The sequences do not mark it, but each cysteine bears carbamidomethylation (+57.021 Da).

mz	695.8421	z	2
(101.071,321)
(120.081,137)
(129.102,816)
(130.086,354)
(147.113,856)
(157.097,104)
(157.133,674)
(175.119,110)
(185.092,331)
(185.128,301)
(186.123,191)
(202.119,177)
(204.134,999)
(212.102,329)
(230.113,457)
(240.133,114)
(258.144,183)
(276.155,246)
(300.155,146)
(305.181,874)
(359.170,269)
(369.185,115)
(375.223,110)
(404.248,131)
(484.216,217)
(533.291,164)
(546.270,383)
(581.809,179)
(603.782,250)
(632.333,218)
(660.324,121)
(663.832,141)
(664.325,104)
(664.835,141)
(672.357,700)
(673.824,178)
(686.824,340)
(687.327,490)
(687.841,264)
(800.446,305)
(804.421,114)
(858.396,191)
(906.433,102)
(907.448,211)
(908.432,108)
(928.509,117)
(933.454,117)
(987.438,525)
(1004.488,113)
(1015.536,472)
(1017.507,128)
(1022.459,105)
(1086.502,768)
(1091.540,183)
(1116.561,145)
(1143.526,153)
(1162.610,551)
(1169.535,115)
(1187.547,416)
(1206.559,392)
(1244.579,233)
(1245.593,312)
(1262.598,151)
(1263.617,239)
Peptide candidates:
* ALDSAERDEVTGK (very high, 99%)
Modified residues: none
Chemical formula: C56H95N17O24
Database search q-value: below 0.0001
Neutral mass: 1389.670 Da
Peaks accounted for: 129.10 = y1-H2O, 130.09 = y1-NH3, 147.11 = y1, 157.13 = a2, 185.13 = b2, 186.12 = y2-H2O, 204.13 = y2, 240.13 = int. VTG-H2O, 258.14 = int. VTG, 300.16 = b3, 305.18 = y3, 404.25 = y4, 533.29 = y5, 546.27 = y10++, 603.78 = y11++, 660.32 = y12++, 687.33 = p-NH3++, 804.42 = y7, 858.40 = b8, 933.45 = y8, 987.44 = b9, 1004.49 = y9, 1086.50 = b10, 1091.54 = y10, 1169.54 = b11-H2O, 1187.55 = b11, 1206.56 = y11, 1244.58 = b12, 1245.59 = b12 isotope

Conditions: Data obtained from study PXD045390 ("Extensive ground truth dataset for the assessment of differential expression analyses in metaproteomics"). The protease used was trypsin. The spectra come from Orbitrap Exploris 480, and fragmentation was by HCD.